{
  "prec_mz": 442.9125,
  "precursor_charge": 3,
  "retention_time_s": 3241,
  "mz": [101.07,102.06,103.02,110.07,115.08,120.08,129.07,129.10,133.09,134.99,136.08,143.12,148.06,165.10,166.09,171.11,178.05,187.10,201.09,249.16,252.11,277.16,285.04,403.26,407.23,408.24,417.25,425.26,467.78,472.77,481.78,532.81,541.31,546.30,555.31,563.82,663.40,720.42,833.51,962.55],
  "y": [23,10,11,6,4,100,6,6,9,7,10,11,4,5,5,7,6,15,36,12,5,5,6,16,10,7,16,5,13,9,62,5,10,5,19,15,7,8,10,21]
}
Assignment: GGHKLGLGLEFQA
Confidence in the match: confident
Mods: none
Precursor mass error: +4.9 ppm
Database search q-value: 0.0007
Source protein: Non-selective voltage-gated ion channel VDAC1 (VDAC1, P21796)
Location: 271-283
Neutral mass: 1325.716 Da
Peak annotations: Imm-Q = 101.07; Imm-E = 102.06; Imm-H = 110.07; Imm-F = 120.08; int(LG-28) = 143.12; int(LG) = 171.11; y2-17 = 201.09; b3 = 252.11; b9(2+) = 417.25; b10-18(2+) = 472.77; b10(2+) = 481.78; b11-18(2+) = 546.30; b11(2+) = 555.31; b7 = 663.40; b8 = 720.42; b9 = 833.51; b10 = 962.55

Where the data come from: Origin (species): Homo sapiens. The sample: genotype: PCSK1 knockout. Digestion of the proteins employed trypsin. Recorded on Orbitrap Exploris 480.